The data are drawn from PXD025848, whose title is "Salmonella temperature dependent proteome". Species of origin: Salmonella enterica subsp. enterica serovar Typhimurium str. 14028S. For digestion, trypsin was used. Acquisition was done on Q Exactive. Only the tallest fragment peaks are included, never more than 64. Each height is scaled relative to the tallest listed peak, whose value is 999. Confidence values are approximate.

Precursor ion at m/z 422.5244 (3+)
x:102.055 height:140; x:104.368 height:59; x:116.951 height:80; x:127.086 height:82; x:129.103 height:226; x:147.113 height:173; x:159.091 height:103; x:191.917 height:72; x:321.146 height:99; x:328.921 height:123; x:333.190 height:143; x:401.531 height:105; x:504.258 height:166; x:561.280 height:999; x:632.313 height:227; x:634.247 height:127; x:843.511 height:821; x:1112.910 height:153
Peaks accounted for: y5+ at 561.280; y6+ at 632.313; y1-H2O+ at 129.103; y1+ at 147.113; y4+ at 504.258; y2+ at 333.190; immonium E at 102.055; b5+ at 634.247; immonium W at 159.091
Interpretation: M(+15.99)NKDEAGGNWK
Certainty: 0.99
Other contenders: none
Modifications: oxidation on M1
Elemental formula: C52H80N16O19S
Monoisotopic mass: 1264.5506 Da
Mass error: +0.6 ppm
Explained intensity: 59%
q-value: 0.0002
Order not shown by the fragments: M1-E5, G8-N9